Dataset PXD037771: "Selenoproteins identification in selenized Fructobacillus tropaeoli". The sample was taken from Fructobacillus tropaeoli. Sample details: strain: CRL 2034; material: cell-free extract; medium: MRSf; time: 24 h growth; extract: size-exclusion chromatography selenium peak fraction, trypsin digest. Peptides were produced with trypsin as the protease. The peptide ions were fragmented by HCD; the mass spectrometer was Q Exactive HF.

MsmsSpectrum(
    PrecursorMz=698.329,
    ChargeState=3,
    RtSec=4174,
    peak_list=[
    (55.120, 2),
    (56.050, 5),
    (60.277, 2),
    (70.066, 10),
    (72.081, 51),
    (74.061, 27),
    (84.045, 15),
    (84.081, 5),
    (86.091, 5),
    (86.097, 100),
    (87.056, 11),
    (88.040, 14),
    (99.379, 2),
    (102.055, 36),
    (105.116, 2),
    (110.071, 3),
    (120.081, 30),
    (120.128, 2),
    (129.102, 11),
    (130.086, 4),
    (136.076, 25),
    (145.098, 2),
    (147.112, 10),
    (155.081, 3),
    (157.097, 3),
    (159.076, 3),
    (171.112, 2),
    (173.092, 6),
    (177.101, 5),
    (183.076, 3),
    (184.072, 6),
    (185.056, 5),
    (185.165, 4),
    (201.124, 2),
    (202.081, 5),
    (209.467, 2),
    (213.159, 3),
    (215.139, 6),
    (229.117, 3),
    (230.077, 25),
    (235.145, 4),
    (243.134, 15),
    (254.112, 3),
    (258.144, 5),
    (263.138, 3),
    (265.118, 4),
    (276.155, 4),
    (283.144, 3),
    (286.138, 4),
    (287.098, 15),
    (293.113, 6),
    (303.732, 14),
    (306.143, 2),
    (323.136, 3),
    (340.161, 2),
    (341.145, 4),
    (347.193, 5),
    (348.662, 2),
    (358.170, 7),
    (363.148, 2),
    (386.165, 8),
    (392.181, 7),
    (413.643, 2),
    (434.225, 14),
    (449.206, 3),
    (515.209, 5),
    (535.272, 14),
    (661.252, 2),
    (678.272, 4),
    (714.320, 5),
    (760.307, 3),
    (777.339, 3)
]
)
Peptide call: NDGVEYVLEATGFYTSAEK
ID confidence: 99%
Alternative assignments: none
Mods: none
Monoisotopic mass: 2091.9637 Da
Backbone bonds with an ion: 11 of 18
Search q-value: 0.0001
Protein match: Glyceraldehyde-3-phosphate dehydrogenase (gapA1, A0A3F3H9C5)
Residues: 92-110
Assigned peaks: 147.112 = y1 | 74.061 = y1++ | 276.155 = y2 | 347.193 = y3 | 434.225 = y4 | 535.272 = y5 | 230.077 = b2 | 287.098 = b3 | 386.165 = b4 | 515.209 = b5 | 678.272 = b6 | 777.339 = b7 | 129.102 = y1-H2O | 130.086 = y1-NH3 | 258.144 = y2-H2O | 760.307 = b7-NH3 | 87.056 = a1 | 202.081 = a2 | 358.170 = a4 | 145.098 = internal-AT-CO | 155.081 = internal-AT-H2O | 157.097 = internal-GV | 159.076 = internal-TG | 173.092 = internal-AT | 185.165 = internal-VL-CO | 201.124 = internal-VE-CO | 213.159 = internal-VL | 215.139 = internal-LE-CO | 229.117 = internal-VE | 235.145 = internal-YV-CO | 243.134 = internal-LE | 263.138 = internal-YV | 265.118 = internal-YT | 286.138 = internal-GVE | 293.113 = internal-EY | 306.143 = internal-TGF | 392.181 = internal-VEY | 72.081 = imm(V) | 84.045 = imm(E-H2O) | 84.081 = imm(K-NH3) | 86.097 = imm(L/I) | 88.040 = imm(D) | 102.055 = imm(E) | 120.081 = imm(F) | 136.076 = imm(Y)